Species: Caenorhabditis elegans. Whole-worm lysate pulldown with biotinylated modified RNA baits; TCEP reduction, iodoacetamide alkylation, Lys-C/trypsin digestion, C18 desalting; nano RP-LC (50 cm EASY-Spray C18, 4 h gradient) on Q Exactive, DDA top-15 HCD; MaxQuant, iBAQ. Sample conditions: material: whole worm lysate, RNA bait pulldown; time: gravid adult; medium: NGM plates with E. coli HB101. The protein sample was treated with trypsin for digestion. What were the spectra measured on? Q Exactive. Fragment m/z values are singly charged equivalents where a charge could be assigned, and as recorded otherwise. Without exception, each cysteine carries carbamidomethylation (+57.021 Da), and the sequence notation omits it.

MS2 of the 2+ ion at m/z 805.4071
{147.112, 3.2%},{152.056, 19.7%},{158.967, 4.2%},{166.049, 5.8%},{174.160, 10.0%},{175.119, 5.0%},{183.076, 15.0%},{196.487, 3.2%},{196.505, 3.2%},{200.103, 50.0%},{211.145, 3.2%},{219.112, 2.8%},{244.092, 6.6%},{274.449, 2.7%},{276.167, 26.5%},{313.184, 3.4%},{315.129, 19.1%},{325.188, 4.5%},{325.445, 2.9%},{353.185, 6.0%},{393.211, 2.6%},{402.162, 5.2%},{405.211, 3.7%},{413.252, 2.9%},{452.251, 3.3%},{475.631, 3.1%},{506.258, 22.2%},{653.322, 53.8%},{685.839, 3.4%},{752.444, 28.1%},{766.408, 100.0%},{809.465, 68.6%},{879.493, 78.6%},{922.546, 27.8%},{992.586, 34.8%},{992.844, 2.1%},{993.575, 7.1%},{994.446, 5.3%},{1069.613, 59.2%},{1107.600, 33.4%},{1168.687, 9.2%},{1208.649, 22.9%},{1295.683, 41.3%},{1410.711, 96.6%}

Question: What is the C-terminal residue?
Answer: R = arginine.

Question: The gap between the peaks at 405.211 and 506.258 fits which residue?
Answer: The gap amounts to 101.047; the matching residue is threonine (T) at residue mass 101.048.

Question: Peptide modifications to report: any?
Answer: The answer is no.

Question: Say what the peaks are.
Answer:
- 175.12: y1 +R
- 276.17: y2 +T
- 405.21: y3 +E
- 506.26: y4 +T
- 653.32: y5 +F
- 766.41: y6 +I
- 879.49: y7 +I
- 992.59: y8 +L
- 1107.60: y9 +D
- 1208.65: y10 +T
- 1295.68: y11 +S
- 1410.71: y12 +D
- 200.10: b2 +AQ
- 315.13: b3 +D
- 402.16: b4 +S
- 183.08: b2-NH3
- 244.09: internal QD

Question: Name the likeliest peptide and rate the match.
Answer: AQDSTDLIIFTETR
Confidence in the match: confident, 99%

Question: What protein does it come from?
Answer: Brix domain-containing protein ZK795.3 (ZK795.3, O62518), residues 125 to 138.

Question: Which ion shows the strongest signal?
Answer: At m/z 766.408 the ion is y6, which denotes the last 6 residues (IFTETR), charge 1+.

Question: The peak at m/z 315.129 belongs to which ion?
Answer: Identity of m/z 315.129: b3 - the first 3 residues (AQD), charge 1+.